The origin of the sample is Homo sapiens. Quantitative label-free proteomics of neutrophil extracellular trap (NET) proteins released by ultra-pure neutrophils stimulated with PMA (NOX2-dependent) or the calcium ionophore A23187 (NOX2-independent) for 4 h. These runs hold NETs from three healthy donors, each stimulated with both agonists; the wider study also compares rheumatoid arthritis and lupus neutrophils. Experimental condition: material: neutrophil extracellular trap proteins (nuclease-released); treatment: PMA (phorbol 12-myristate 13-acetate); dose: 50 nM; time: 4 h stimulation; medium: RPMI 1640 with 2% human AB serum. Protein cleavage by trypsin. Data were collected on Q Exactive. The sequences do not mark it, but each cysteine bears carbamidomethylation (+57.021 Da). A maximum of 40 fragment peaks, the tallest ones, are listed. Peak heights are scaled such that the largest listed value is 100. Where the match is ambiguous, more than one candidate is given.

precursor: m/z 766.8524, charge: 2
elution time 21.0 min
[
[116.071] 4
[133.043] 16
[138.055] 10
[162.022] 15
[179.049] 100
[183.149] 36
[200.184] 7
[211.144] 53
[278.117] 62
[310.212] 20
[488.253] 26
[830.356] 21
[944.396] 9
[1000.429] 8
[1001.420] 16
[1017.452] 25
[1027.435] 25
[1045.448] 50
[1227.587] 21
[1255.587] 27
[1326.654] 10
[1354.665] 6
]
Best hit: RGGICNGDGGTPLVC
Reliability: 0.90
Other possibilities: none found
PTMs: only the fixed ones
Chemical formula: C60H101N21O22S2
Monoisotopic mass: 1531.6871 Da
Precursor error: +2.0 ppm
Share of listed intensity explained: 90%
Bond coverage: 5 of 14
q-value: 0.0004
Species: Homo sapiens
Observed mass: 1531.690 Da
Specificity: one end was not made by the enzyme
Order not shown by the fragments: R1-D8, P12-L13
Ion assignments:
133.043: imm(C(cam))
179.049: y1
183.149: int(PL-28)
211.144: int(PL)
278.117: y2
310.212: int(PLV)
488.253: y4
830.356: b8
944.396: b10
1017.452: a11
1027.435: b11-18
1045.448: b11
1227.587: a13
1255.587: b13
1326.654: a14
1354.665: b14